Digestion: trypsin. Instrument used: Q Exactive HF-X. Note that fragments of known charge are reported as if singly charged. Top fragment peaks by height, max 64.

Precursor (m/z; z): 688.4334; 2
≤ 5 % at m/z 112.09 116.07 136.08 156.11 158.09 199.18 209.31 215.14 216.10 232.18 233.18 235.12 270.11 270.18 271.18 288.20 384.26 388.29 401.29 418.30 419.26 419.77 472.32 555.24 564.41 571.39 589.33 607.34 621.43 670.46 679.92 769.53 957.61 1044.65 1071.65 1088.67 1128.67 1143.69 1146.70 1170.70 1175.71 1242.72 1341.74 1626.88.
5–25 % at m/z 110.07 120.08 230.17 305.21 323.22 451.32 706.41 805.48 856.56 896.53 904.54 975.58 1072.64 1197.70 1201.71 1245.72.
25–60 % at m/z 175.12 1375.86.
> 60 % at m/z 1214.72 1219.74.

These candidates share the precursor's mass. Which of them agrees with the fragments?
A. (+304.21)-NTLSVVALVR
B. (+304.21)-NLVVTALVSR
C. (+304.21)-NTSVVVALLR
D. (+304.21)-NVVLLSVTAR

C, (+304.21)-NTSVVVALLR. Matched b and y ion counts: 4 for A, 3 for B, 16 for C and 3 for D.

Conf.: confident
Matched peaks: imm R-NH3 112.09 | y1-NH3 158.09 | y1 175.12 | internal-VVA 270.18 | y2-NH3 271.18 | y2 288.20 | whole tag 305.21 | y3-NH3 384.26 | y3 401.29 | b1 419.26 | y4 472.32 | y5 571.39 | b3-H2O 589.33 | b3 607.34 | y6 670.46 | parent-NH3^2+ 679.92 | b4 706.41 | y7 769.53 | b5 805.48 | y8 856.56 | b6 904.54 | y9 957.61 | b7 975.58 | b8 1088.67 | parent 1375.86